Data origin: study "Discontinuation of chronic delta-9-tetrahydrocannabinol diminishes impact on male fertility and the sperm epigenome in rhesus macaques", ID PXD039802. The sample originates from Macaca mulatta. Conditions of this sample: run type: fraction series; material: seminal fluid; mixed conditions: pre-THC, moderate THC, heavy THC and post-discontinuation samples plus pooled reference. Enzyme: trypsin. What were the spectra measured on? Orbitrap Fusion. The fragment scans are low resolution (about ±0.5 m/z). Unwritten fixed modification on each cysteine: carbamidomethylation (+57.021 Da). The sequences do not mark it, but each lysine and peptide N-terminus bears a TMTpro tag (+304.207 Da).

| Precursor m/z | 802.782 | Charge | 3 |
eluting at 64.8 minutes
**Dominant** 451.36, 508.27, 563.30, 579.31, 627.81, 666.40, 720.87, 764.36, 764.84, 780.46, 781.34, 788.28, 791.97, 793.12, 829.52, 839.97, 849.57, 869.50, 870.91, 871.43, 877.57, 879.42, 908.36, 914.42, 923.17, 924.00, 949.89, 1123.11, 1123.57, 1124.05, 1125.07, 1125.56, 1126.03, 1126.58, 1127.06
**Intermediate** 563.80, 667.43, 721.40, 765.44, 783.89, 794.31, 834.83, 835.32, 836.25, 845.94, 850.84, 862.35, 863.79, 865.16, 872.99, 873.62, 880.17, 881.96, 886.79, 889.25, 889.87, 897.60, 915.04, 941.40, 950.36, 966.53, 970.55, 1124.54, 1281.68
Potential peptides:
* LKCDEWSVNSAGK, probability 99%
Modified residues: only the fixed ones | Molecular formula: C87[13C]21H175N21[15N]6O31S | Theoretical neutral mass: 2405.3195 Da | Matched intensity: 34% | Bonds covered: 9 of 12 | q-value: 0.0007
Identified fragments:
y1 +K 451.36
y2 +G 508.27
y3 +A 579.31
y4 +S 666.40
y5 +N 780.46
y6 +V 879.42
y7 +S 966.53
y9 +EW 1281.68
b4 1125.56
b4++ 563.30
b5++ +E 627.81
b6++ +W 720.87
b7++ +S 764.84
b9++ +VN 870.91
b10++ +S 914.42
b11++ +A 949.89
y4 iso1 667.43
y5 iso1 781.34